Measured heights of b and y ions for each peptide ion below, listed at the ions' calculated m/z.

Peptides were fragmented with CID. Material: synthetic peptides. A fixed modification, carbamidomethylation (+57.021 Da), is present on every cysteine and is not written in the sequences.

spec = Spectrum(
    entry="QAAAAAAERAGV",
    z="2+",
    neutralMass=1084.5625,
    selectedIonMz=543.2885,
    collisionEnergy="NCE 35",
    peaks=[(175.1077,3,"y2"),(200.1030,9,"b2"),(246.1448,14,"y3"),(271.1401,11,"b3"),(337.1850,1,"y7²⁺"),(342.1772,13,"b4"),(402.2459,26,"y4"),(408.2221,6,"y9²⁺"),(413.2143,18,"b5"),(420.7198,8,"b9²⁺"),(443.7407,10,"y10²⁺"),(456.2383,32,"b10²⁺"),(479.2592,1,"y11²⁺"),(484.2514,53,"b6"),(484.7491,53,"b11²⁺"),(531.2885,21,"y5"),(555.2885,6,"b7"),(602.3256,93,"y6"),(673.3628,100,"y7"),(684.3311,7,"b8"),(744.3999,62,"y8"),(815.4370,26,"y9"),(840.4323,18,"b9"),(886.4741,27,"y10"),(911.4694,4,"b10"),(957.5112,1,"y11"),(968.4908,2,"b11")]
)

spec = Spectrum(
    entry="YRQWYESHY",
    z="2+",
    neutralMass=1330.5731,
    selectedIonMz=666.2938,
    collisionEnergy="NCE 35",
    peaks=[(268.1110,3,"y4²⁺"),(319.1401,16,"y2"),(320.1717,7,"b2"),(399.1901,2,"b5²⁺"),(406.1721,30,"y3"),(448.2303,5,"b3"),(507.2274,5,"b7²⁺"),(535.2147,29,"y4"),(575.7569,100,"b8²⁺"),(584.7621,75,"y8²⁺"),(634.3096,17,"b4"),(698.2780,10,"y5"),(797.3729,20,"b5"),(884.3574,4,"y6"),(926.4155,64,"b6"),(1012.4159,4,"y7"),(1013.4476,48,"b7"),(1150.5065,6,"b8"),(1168.5171,1,"y8")]
)

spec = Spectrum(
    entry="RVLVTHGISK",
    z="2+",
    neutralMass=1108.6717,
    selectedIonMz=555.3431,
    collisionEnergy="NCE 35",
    peaks=[(234.1448,27,"y2"),(256.1768,2,"b2"),(271.1583,1,"y5²⁺"),(285.1921,1,"b5²⁺"),(347.2289,7,"y3"),(353.7216,17,"b6²⁺"),(369.2609,4,"b3"),(371.2163,1,"y7²⁺"),(382.2323,100,"b7²⁺"),(404.2504,30,"y4"),(438.7743,26,"b8²⁺"),(468.3293,22,"b4"),(477.2926,5,"y9²⁺"),(482.2903,50,"b9²⁺"),(541.3093,15,"y5"),(569.3770,13,"b5"),(642.3569,10,"y6"),(706.4359,25,"b6"),(741.4254,2,"y7"),(763.4573,16,"b7"),(854.5094,2,"y8"),(876.5414,50,"b8"),(953.5778,6,"y9"),(963.5734,22,"b9")]
)

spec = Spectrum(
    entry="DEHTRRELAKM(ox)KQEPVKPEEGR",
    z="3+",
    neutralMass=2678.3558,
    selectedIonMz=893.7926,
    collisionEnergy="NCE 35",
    peaks=[(320.1459,1,"b5²⁺"),(358.1903,1,"y6²⁺"),(361.1830,20,"y3"),(382.1357,1,"b3"),(407.7245,1,"y7²⁺"),(456.2509,1,"y8²⁺"),(462.7177,7,"b7²⁺"),(483.1834,1,"b4"),(490.2256,1,"y4"),(519.2598,2,"b8²⁺"),(520.7722,1,"y9²⁺"),(554.7783,3,"b9²⁺"),(584.8015,1,"y10²⁺"),(587.2784,22,"y5"),(618.8258,11,"b10²⁺"),(639.2845,4,"b5"),(648.8489,5,"y11²⁺"),(692.3435,3,"b11²⁺"),(715.3734,9,"y6"),(756.3910,12,"b12²⁺"),(786.4141,4,"y13²⁺"),(795.3856,17,"b6"),(814.4418,7,"y7"),(820.4203,20,"b13²⁺"),(821.9327,4,"y14²⁺"),(878.4747,8,"y15²⁺"),(884.9416,22,"b14²⁺"),(911.4945,100,"y8"),(924.4282,2,"b7"),(933.4680,2,"b15²⁺"),(942.9960,4,"y16²⁺"),(983.0022,6,"b16²⁺"),(1021.0466,7,"y17²⁺"),(1037.5123,1,"b8"),(1040.5371,14,"y9"),(1047.0497,15,"b17²⁺"),(1095.5760,2,"b18²⁺"),(1099.0972,2,"y18²⁺"),(1108.5494,4,"b9"),(1149.6210,2,"y19²⁺"),(1160.0973,43,"b19²⁺"),(1168.5957,13,"y10"),(1224.6187,62,"b20²⁺"),(1236.6444,2,"b10"),(1253.1294,15,"b21²⁺"),(1296.6907,10,"y11"),(1383.6798,1,"b11"),(1443.7261,1,"y12"),(1511.7748,1,"b12"),(1571.8210,2,"y13"),(1642.8582,1,"y14"),(1755.9421,1,"y15")]
)

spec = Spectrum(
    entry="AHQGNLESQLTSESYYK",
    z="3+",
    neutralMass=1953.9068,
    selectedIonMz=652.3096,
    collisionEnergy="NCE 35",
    peaks=[(209.1033,3,"b2"),(237.1234,1,"y3²⁺"),(280.6394,2,"y4²⁺"),(310.1761,10,"y2"),(311.1588,5,"b6²⁺"),(337.1619,2,"b3"),(345.1607,2,"y5²⁺"),(375.6801,6,"b7²⁺"),(388.6767,2,"y6²⁺"),(394.1833,1,"b4"),(419.1961,7,"b8²⁺"),(439.2005,9,"y7²⁺"),(473.2395,14,"y3"),(483.2254,19,"b9²⁺"),(495.7426,12,"y8²⁺"),(539.7675,48,"b10²⁺"),(559.7719,9,"y9²⁺"),(560.2715,24,"y4"),(590.2913,45,"b11²⁺"),(603.2878,18,"y10²⁺"),(621.3104,18,"b6"),(633.8073,17,"b12²⁺"),(667.8091,5,"y11²⁺"),(689.3141,27,"y5"),(698.3286,16,"b13²⁺"),(724.3512,5,"y12²⁺"),(741.8446,20,"b14²⁺"),(750.3529,27,"b7"),(776.3461,54,"y6"),(781.3727,1,"y13²⁺"),(809.8834,3,"y14²⁺"),(823.3763,9,"b15²⁺"),(837.3849,9,"b8"),(873.9127,2,"y15²⁺"),(877.3938,100,"y7"),(904.9080,29,"b16²⁺"),(942.4421,1,"y16²⁺"),(965.4435,12,"b9"),(990.4778,34,"y8"),(1078.5276,7,"b10"),(1118.5364,4,"y9"),(1179.5753,1,"b11"),(1205.5685,6,"y10"),(1334.6111,1,"y11")]
)

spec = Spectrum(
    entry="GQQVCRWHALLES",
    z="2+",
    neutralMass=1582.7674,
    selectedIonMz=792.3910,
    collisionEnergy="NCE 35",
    peaks=[(235.0925,1,"y2"),(314.1459,1,"b3"),(335.1819,1,"y6²⁺"),(348.1765,1,"y3"),(365.1767,1,"b6²⁺"),(413.2143,1,"b4"),(428.2216,1,"y7²⁺"),(458.2163,1,"b7²⁺"),(461.2606,1,"y4"),(506.2722,1,"y8²⁺"),(526.7458,6,"b8²⁺"),(532.2977,4,"y5"),(562.2643,28,"b9²⁺"),(573.2449,1,"b5"),(586.2875,1,"y9²⁺"),(618.8064,73,"b10²⁺"),(669.3566,7,"y6"),(675.3484,70,"b11²⁺"),(699.8510,4,"y11²⁺"),(729.3461,5,"b6"),(739.8697,100,"b12²⁺"),(763.8802,1,"y12²⁺"),(855.4359,2,"y7"),(915.4254,17,"b7"),(1011.5370,3,"y8"),(1052.4843,15,"b8"),(1123.5214,9,"b9"),(1171.5677,3,"y9"),(1236.6055,3,"b10"),(1270.6361,2,"y10"),(1349.6896,1,"b11"),(1398.6947,1,"y11")]
)

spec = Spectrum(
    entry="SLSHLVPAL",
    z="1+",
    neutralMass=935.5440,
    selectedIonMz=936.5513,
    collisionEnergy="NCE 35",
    peaks=[(288.1554,1,"b3"),(300.1918,1,"y3"),(399.2602,1,"y4"),(425.2143,2,"b4"),(512.3442,1,"y5"),(538.2984,21,"b5"),(637.3668,100,"b6"),(649.4032,1,"y6"),(734.4196,1,"b7"),(736.4352,1,"y7"),(805.4567,7,"b8"),(849.5193,1,"y8")]
)

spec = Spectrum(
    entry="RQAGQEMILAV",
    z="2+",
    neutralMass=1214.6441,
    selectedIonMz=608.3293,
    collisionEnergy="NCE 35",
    peaks=[(189.1234,2,"y2"),(271.1457,1,"b5²⁺"),(285.1670,1,"b2"),(302.2074,4,"y3"),(356.2041,1,"b3"),(401.1872,1,"b7²⁺"),(413.2256,1,"b4"),(415.2915,1,"y4"),(457.7293,8,"b8²⁺"),(514.2713,36,"b9²⁺"),(541.2841,15,"b5"),(546.3320,1,"y5"),(549.7899,100,"b10²⁺"),(670.3267,1,"b6"),(675.3746,1,"y6"),(801.3672,3,"b7"),(803.4332,1,"y7"),(860.4546,1,"y8"),(914.4512,12,"b8"),(931.4918,1,"y9"),(1027.5353,10,"b9"),(1098.5724,1,"b10")]
)

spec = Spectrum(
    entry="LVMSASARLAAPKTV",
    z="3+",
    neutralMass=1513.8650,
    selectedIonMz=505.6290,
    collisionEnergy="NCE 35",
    peaks=[(213.1598,8,"b2"),(219.1339,1,"y2"),(222.6445,1,"y4²⁺"),(258.1630,1,"y5²⁺"),(344.2002,1,"b3"),(347.2289,1,"y3"),(350.2236,1,"y7²⁺"),(408.7234,1,"b8²⁺"),(428.2742,1,"y8²⁺"),(431.2323,1,"b4"),(444.2816,3,"y4"),(463.7927,1,"y9²⁺"),(465.2655,2,"b9²⁺"),(515.3188,2,"y5"),(536.3026,3,"b11²⁺"),(542.8273,3,"y11²⁺"),(584.8290,1,"b12²⁺"),(586.3433,9,"y12²⁺"),(586.3559,9,"y6"),(589.3014,1,"b6"),(648.8765,1,"b13²⁺"),(651.8635,100,"y13²⁺"),(660.3385,1,"b7"),(699.4003,2,"b14²⁺"),(699.4399,2,"y7"),(701.3978,3,"y14²⁺"),(816.4396,1,"b8"),(855.5411,1,"y8"),(929.5237,1,"b9"),(1000.5608,1,"b10"),(1071.5979,1,"b11"),(1084.6473,1,"y11")]
)